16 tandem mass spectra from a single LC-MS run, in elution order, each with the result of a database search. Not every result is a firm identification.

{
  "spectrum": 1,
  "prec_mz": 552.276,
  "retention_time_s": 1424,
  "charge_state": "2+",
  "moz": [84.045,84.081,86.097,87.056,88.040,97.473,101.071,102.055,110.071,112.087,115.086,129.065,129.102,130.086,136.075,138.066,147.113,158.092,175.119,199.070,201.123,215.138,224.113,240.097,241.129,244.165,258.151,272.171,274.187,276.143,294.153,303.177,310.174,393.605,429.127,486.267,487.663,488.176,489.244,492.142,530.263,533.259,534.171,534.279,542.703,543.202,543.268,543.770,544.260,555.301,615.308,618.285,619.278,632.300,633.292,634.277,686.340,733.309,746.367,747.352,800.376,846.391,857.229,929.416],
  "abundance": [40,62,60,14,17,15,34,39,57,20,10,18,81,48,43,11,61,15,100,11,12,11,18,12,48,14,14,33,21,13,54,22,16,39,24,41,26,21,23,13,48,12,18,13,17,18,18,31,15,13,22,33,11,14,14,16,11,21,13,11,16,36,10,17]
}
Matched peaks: y(1) 175.12, y(4) 489.24, y(5) 618.29, y(6) 733.31, y(7) 846.39, b(2) 258.15, b(4) 486.27, b(5) 615.31, b(6) 686.34, b(7) 800.38, b(8) 929.42, y(1)-NH3 158.09, b(2)-NH3 241.13, precursor-H2O++ 543.27, precursor-NH3++ 543.77, E-H2O immonium 84.05, L/I immonium 86.10, N immonium 87.06, D immonium 88.04, E immonium 102.06, R-NH3 immonium 112.09
First choice: TRIDEANQ(deam)R - 90%; alternatively TRIDEAN(deam)QR - 5%
Too few site-determining ions to place the modification firmly.
PTMs: deamidation on Q8; Monoisotopic mass: 1102.5367 Da; Explained intensity: 38%; Protein: Synaptosomal-associated protein 25 (Snap25, P60879); Protein positions: 190-198

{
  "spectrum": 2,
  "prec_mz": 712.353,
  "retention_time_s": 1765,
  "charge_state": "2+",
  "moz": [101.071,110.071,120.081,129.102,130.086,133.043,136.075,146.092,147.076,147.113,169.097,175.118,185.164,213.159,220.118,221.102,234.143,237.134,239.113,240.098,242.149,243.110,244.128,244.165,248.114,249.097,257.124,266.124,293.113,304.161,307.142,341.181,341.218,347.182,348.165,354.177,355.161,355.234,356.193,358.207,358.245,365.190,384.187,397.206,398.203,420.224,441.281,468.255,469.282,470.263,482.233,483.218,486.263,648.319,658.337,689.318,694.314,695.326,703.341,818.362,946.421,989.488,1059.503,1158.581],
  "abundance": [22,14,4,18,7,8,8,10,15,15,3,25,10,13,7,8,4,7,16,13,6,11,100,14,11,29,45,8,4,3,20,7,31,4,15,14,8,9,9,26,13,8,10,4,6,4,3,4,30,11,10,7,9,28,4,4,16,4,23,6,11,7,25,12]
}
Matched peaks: y(1) 175.12, y(2) 304.16, y(5) 689.32, y(6) 818.36, y(7) 946.42, y(8) 1059.50, y(9) 1158.58, y(10)++ 648.32, b(2) 266.12, b(3) 365.19, b(2)-H2O 248.11, b(2)-NH3 249.10, b(3)-H2O 347.18, b(3)-NH3 348.17, a(1) 101.07, precursor-H2O++ 703.34, internal VLQ 341.22, internal VLQQ(deam) 470.26, H immonium 110.07
First choice: QHVLQQ(deam)QQEER - 85%; alternatively QHVLQQQ(deam)QEER - 5%; alternatively QHVLQQQQ(deam)EER - 5%
Too few site-determining ions to place the modification firmly.
PTMs: deamidation on Q6; Monoisotopic mass: 1422.6852 Da; Explained intensity: 34%; Protein: Protein bassoon (Bsn, O88737); Protein positions: 2432-2442

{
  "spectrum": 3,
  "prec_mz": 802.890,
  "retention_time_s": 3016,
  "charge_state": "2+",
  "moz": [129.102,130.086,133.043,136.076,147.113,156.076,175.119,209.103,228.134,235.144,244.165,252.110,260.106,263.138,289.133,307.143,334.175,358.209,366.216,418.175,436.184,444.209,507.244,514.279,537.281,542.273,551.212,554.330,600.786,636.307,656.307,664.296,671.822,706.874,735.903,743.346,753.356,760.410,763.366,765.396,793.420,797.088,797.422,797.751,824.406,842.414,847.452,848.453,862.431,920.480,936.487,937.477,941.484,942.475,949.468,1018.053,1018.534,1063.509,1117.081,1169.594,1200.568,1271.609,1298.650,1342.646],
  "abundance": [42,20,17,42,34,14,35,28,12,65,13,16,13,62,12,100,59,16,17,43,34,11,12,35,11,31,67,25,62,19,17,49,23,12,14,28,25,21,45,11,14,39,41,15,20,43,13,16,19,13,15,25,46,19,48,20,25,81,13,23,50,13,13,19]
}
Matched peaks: y(1) 147.11, y(2) 307.14, y(3) 436.18, y(4) 551.21, y(5) 664.30, y(6) 763.37, y(7) 862.43, y(8) 949.47, y(9) 1063.51, y(10) 1200.57, y(10)++ 600.79, y(11) 1271.61, y(11)++ 636.31, y(12) 1342.65, y(12)++ 671.82, y(13)++ 753.36, b(2) 263.14, b(3) 334.18, b(5) 542.27, b(6) 656.31, b(7) 743.35, b(8) 842.41, b(9) 941.48, b(11) 1169.59, b(12) 1298.65, y(1)-H2O 129.10, y(1)-NH3 130.09, y(2)-H2O 289.13, y(3)-H2O 418.18, b(8)-H2O 824.41, a(2) 235.14, a(5) 514.28, internal AH 209.10, internal HN 252.11, C(cam) immonium 133.04, Y immonium 136.08
First choice: VYAAHNSVVIDEC(cam)K - 99%
PTMs: carbamidomethylation on C13; Monoisotopic mass: 1603.7664 Da; Explained intensity: 73%; Peptide ends: one end was not made by the enzyme

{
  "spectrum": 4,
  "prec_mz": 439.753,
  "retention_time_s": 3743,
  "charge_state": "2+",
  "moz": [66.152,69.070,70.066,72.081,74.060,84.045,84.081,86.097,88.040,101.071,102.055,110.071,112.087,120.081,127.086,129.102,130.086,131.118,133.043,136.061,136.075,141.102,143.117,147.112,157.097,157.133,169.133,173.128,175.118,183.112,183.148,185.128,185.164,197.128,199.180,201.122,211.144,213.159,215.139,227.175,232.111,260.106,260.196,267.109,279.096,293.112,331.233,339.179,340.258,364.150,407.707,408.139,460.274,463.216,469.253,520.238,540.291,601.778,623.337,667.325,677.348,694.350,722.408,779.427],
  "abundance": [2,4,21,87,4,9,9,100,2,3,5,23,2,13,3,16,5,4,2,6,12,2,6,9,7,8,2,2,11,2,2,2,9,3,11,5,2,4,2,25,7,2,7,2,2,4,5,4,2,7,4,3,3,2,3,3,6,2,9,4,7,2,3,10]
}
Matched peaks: y(1) 147.11, y(2) 260.20, y(3) 331.23, y(4) 460.27, y(5) 623.34, y(6) 722.41, y(7) 779.43, b(2) 157.10, y(1)-NH3 130.09, a(2) 129.10, internal AL-CO 157.13, internal AL 185.13, internal YE 293.11, internal YEA 364.15, internal VYEA 463.22, V immonium 72.08, E-H2O immonium 84.05, K-NH3 immonium 84.08, L/I immonium 86.10, E immonium 102.06, Y immonium 136.08
First choice: VGVYEALK - 98%
PTMs: none; Monoisotopic mass: 877.4909 Da; Explained intensity: 58%; Protein: Malate dehydrogenase, cytoplasmic (Mdh1, P14152); Protein positions: 207-214; Peptide ends: one end was not made by the enzyme

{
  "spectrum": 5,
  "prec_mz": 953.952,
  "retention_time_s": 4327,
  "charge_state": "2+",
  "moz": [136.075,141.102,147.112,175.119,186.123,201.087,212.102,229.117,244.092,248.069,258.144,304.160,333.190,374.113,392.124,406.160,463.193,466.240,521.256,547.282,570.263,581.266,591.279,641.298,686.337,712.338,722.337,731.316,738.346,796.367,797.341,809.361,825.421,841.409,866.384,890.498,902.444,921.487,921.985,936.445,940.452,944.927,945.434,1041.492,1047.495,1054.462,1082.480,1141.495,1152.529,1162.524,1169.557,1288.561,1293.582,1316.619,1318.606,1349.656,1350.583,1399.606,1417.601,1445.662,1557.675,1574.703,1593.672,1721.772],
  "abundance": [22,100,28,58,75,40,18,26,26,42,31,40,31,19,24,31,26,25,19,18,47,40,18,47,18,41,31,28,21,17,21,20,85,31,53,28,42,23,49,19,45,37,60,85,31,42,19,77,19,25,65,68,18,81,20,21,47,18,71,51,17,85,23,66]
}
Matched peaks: y(1) 175.12, y(2) 304.16, y(4) 570.26, y(5) 641.30, y(6) 712.34, y(7) 825.42, y(8) 940.45, y(9) 1041.49, y(9)++ 521.26, y(10) 1169.56, y(11) 1316.62, y(12) 1445.66, y(13) 1574.70, y(14) 1721.77, b(1) 186.12, b(2) 333.19, b(4) 591.28, b(5) 738.35, b(8) 1082.48, y(10)-NH3 1152.53, y(13)-NH3 1557.68, precursor-NH3++ 945.43, internal DL 229.12, internal FEE 406.16
First choice: (cam)-KFEEFQTDLAAHEER - 85%
PTMs: carbamidomethylation on the N-terminus; Monoisotopic mass: 1905.8857 Da; Explained intensity: 46%; Protein: Spectrin alpha chain, non-erythrocytic 1 (Sptan1, P16546); Protein positions: 190-204

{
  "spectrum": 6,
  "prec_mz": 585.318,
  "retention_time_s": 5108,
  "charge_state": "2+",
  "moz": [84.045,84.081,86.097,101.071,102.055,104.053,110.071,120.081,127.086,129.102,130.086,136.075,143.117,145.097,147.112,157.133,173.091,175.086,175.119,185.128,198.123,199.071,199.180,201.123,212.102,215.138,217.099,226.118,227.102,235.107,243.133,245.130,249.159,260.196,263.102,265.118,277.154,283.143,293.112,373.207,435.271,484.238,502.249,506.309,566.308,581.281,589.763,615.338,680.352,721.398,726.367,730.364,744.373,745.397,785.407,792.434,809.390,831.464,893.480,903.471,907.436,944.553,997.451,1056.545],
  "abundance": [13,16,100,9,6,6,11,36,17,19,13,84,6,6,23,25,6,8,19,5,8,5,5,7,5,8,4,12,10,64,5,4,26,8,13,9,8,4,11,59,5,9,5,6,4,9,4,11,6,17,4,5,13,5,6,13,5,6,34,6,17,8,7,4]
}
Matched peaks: y(1) 175.12, y(3) 435.27, y(4) 506.31, y(6) 721.40, y(7) 792.43, y(8) 893.48, y(9) 1056.55, b(2) 277.15, a(2) 249.16, Q-NH3 immonium 84.05, L/I immonium 86.10, Q immonium 101.07, F immonium 120.08, Y immonium 136.08
First choice: LYTASQAFLR - 95%
PTMs: none; Monoisotopic mass: 1168.6241 Da; Explained intensity: 41%; Protein: Catenin alpha-2 (Ctnna2, Q61301); Protein positions: 220-229; Peptide ends: one end was not made by the enzyme

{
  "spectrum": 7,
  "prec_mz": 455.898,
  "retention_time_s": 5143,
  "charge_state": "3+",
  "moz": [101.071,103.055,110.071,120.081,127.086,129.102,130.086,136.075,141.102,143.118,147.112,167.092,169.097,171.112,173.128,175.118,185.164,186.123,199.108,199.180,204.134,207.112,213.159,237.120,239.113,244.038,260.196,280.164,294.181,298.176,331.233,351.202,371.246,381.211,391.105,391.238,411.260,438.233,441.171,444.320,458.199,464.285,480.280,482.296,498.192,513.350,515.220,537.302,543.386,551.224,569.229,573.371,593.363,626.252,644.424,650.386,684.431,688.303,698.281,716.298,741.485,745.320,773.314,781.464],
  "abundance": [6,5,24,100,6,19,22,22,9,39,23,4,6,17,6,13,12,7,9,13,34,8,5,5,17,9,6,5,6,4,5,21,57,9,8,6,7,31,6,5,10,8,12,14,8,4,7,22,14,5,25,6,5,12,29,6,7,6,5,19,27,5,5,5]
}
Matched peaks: no ion series assigned
First choice: unknown

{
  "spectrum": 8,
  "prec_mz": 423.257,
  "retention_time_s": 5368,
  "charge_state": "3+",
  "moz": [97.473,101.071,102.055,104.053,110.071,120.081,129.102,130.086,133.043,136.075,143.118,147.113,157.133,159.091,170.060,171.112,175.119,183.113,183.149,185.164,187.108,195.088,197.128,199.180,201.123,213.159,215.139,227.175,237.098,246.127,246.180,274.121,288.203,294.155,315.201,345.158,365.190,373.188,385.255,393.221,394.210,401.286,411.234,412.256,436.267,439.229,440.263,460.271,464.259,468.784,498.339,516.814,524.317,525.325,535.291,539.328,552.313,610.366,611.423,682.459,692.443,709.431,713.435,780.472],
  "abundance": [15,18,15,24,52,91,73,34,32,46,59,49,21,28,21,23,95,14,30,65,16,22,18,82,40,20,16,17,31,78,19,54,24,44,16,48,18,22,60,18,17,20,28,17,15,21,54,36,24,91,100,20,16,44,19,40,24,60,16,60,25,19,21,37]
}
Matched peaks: y(1) 175.12, y(2) 288.20, y(3) 385.26, y(4) 498.34, y(5) 611.42, y(6) 682.46, b(1) 171.11, a(1) 143.12, M immonium 104.05
First choice: (cam)-LIGNMALLPLR - 65%

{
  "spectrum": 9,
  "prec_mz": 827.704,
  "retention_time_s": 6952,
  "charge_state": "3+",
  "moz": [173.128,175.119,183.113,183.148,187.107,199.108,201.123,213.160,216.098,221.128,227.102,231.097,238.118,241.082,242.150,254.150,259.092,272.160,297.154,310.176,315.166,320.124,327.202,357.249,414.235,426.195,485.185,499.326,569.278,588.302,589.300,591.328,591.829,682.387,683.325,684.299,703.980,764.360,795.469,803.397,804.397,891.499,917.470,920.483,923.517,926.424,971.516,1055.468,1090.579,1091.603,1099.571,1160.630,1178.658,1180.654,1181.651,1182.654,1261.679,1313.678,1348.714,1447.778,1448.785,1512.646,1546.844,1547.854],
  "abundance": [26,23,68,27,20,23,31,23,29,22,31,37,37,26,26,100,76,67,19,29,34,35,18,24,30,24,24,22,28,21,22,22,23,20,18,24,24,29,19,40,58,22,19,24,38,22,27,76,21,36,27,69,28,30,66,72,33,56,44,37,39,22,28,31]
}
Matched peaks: y(1) 175.12, y(4) 569.28, y(5) 684.30, y(7) 926.42, y(8) 1055.47, y(12) 1512.65, b(2) 259.09, b(2)-H2O 241.08, a(2) 231.10
First choice: EEIPEEELNEDVEEIDH(cam)AER - 35%

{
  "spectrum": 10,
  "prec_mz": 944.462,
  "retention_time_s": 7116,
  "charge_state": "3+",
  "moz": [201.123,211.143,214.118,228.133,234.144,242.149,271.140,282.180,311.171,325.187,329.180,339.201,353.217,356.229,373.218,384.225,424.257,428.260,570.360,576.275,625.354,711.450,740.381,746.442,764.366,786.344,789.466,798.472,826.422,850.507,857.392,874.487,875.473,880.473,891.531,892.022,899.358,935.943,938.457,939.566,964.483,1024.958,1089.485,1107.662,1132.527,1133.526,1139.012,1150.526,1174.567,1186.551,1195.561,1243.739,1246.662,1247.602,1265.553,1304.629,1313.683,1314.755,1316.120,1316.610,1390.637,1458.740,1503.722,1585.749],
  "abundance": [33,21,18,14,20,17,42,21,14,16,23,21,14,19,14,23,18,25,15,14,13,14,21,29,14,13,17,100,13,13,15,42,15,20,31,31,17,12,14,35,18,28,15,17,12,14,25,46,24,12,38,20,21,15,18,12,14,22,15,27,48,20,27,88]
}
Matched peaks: no ion series assigned
First choice: none found

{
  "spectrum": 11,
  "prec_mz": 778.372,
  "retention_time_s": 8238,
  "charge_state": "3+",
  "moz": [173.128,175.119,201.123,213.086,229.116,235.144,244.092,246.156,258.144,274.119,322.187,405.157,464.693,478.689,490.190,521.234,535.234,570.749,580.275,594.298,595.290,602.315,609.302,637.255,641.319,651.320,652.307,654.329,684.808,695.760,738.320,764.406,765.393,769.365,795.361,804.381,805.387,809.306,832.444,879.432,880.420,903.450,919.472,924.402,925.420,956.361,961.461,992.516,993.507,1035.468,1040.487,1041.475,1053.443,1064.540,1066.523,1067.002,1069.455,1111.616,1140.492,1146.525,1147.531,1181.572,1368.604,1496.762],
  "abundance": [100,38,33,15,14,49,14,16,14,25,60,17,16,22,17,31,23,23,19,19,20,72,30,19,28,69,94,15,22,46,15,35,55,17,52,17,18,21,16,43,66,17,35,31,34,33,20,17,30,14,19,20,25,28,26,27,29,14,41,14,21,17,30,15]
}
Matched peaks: y(1) 175.12, y(2) 322.19, y(5) 595.29, y(6) 652.31, y(7) 765.39, y(8) 880.42, y(9) 993.51, y(10) 1064.54, y(14) 1496.76, y(20)++ 1067.00, b(2) 201.12, y(4)-NH3 521.23, y(12)-NH3++ 654.33, a(2) 173.13
First choice: SIPDGTEHGDFLALDLGGTN(deam)FR - 85%
PTMs: deamidation on N20; Monoisotopic mass: 2332.0972 Da; Explained intensity: 32%; Protein: Hexokinase-1 (Hk1, P17710); Protein positions: 574-595

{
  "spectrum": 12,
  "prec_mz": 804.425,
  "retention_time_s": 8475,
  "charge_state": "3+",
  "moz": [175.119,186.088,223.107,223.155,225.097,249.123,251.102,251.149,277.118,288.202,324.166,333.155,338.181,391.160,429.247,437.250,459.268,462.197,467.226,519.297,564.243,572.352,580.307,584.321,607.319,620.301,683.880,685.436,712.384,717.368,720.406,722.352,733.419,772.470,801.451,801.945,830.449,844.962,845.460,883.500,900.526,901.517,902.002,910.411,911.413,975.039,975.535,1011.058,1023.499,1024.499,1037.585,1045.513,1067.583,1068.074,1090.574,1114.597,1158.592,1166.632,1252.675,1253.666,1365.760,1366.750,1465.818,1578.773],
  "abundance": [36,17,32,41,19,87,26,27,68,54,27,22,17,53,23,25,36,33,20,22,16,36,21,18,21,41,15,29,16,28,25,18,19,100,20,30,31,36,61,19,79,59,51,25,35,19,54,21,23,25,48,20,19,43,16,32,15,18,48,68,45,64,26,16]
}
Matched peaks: y(1) 175.12, y(2) 288.20, y(4) 459.27, y(5) 572.35, y(6) 685.44, y(7) 772.47, y(8) 900.53, y(9) 1037.59, y(9)++ 519.30, y(10) 1166.63, y(11) 1253.67, y(12) 1366.75, y(12)++ 683.88, y(13) 1465.82, y(13)++ 733.42, y(14)++ 801.95, y(15)++ 845.46, y(16)++ 902.00, y(17)++ 975.54, y(18)++ 1011.06, y(19)++ 1068.07, y(19)+++ 712.38, b(2) 277.12, b(3) 391.16, b(4) 462.20, b(6) 722.35, b(9) 1045.51, b(10) 1158.59, y(8)-NH3 883.50, a(2) 249.12, internal NA 186.09, internal SH 225.10, internal SHV 324.17, internal NAF 333.16, internal LSH 338.18, internal LSHV 437.25, internal ISQ(deam)H 467.23
First choice: FENAFLSHVISQ(deam)HQSLLGNIR - 99%
PTMs: deamidation on Q12; Monoisotopic mass: 2410.2393 Da; Explained intensity: 64%; Protein: ATP synthase F(1) complex subunit alpha, mitochondrial (Atp5f1a, Q03265); Protein positions: 507-527

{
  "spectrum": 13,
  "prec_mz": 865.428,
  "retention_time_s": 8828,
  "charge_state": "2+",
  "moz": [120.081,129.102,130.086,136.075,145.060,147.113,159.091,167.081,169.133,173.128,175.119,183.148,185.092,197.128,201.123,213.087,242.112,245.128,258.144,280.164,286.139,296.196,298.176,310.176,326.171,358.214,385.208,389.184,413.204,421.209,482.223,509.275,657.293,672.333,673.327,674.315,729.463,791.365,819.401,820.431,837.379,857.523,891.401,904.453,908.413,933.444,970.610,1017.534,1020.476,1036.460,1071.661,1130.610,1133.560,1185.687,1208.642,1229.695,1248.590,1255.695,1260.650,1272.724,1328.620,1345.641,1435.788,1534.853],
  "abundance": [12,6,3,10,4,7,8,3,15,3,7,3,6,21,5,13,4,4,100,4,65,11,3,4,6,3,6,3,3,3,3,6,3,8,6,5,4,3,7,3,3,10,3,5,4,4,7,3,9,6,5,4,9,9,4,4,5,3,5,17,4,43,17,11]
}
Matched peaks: y(1) 147.11, y(2) 310.18, y(4) 509.28, y(5) 672.33, y(6) 819.40, y(7) 933.44, y(8) 1020.48, y(9) 1133.56, y(10) 1248.59, y(11) 1345.64, y(11)++ 673.33, b(2) 286.14, b(3) 385.21, y(1)-H2O 129.10, y(1)-NH3 130.09, y(3)-NH3 421.21, y(11)-NH3 1328.62, a(1) 145.06, a(2) 258.14, internal VP-CO 169.13, internal LS-CO 173.13, internal PD-CO 185.09, internal VP 197.13, internal LS 201.12, internal PD 213.09, internal PDL 326.17, internal PDLS 413.20, internal PDLSNF 674.32, F immonium 120.08, Y immonium 136.08
First choice: (cam)-DLVPDLSNFYAQYK - 65%; alternatively D(cam)LVPDLSNFYAQYK - 5%
Too few site-determining ions to place the modification firmly.

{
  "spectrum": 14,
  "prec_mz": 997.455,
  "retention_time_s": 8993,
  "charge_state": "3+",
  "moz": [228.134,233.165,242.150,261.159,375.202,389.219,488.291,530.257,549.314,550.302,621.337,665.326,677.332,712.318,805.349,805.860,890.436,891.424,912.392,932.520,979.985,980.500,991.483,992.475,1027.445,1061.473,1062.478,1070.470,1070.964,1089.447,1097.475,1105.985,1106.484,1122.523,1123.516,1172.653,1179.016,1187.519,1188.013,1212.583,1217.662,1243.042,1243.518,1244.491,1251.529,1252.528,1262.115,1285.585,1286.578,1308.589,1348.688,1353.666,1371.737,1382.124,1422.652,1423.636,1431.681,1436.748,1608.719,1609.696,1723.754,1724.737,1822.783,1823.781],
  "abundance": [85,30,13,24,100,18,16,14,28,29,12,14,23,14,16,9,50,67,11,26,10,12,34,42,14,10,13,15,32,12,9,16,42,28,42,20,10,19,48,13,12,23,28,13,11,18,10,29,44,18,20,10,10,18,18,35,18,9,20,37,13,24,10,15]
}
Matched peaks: y(4) 550.30, y(5) 665.33, y(7) 891.42, y(8) 992.48, y(9) 1123.52, y(10) 1286.58, y(11) 1423.64, y(11)++ 712.32, y(13) 1609.70, y(13)++ 805.35, y(14) 1724.74, y(15) 1823.78, y(15)++ 912.39, y(17)++ 1027.45, y(18)++ 1070.96, y(19)++ 1106.48, y(20)++ 1188.01, y(22)++ 1308.59, y(23)++ 1382.12, b(2) 228.13, b(3) 375.20, b(4) 488.29, y(19)-H2O++ 1097.48, y(20)-H2O++ 1179.02, y(21)-H2O++ 1243.04, y(21)-NH3++ 1243.52, b(22)-H2O++ 1285.59, internal IF-CO 233.17, internal LQ 242.15, internal IF 261.16, internal FLQ 389.22
First choice: NIFLQYASTEVDGEHYMTPEDFVQ(deam)R - 95%
PTMs: deamidation on Q24; Monoisotopic mass: 2989.3440 Da; Explained intensity: 63%; Protein: Electrogenic aspartate/glutamate antiporter SLC25A12, mitochondrial (Slc25a12, Q8BH59); Protein positions: 18-42

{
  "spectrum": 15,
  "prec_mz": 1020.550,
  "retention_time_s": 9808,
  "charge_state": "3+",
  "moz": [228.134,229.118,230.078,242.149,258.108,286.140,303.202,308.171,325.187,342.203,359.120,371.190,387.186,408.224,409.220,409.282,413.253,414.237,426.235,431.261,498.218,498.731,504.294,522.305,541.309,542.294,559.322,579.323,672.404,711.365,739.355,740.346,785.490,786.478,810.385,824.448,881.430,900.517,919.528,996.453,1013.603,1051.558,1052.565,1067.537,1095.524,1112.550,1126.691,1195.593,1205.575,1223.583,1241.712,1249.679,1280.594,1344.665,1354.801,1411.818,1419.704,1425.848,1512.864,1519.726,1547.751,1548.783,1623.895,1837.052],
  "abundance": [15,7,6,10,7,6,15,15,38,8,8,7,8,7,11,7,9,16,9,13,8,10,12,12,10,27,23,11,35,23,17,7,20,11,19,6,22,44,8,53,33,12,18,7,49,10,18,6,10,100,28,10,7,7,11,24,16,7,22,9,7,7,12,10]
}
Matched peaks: no ion series assigned
First choice: unidentified

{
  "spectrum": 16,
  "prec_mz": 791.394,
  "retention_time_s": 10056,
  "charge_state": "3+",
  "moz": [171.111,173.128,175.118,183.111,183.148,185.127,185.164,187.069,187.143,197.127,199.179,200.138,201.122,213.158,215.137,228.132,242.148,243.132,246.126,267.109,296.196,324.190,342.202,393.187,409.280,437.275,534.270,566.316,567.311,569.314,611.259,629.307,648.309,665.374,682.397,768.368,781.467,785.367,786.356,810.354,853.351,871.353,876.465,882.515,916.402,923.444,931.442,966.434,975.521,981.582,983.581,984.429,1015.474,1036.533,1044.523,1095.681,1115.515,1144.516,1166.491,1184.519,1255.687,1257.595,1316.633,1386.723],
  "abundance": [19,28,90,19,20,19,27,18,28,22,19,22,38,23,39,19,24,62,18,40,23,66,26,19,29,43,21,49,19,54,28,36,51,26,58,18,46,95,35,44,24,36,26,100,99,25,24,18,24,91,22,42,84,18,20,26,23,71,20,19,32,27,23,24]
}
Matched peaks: y(1) 175.12, y(5) 569.31, y(6) 682.40, y(7) 781.47, y(8) 882.52, y(9) 981.58, b(2) 267.11, b(7) 871.35, b(8) 984.43, y(6)-NH3 665.37, b(7)-H2O 853.35, b(8)-H2O 966.43
First choice: EHTC(cam)ETLLMC(cam)IVTVLSHGLR at M+3 - 90%
PTMs: carbamidomethylation on C4 and carbamidomethylation on C10; Monoisotopic mass: 2368.1701 Da; Explained intensity: 27%; Protein: Inositol 1,4,5-trisphosphate-gated calcium channel ITPR1 (Itpr1, P11881); Protein positions: 2524-2543

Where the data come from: Sample: Mus musculus. Experimental condition: genotype: wild type. The digestion used trypsin. Instrument: Q Exactive Plus (fragmentation by HCD).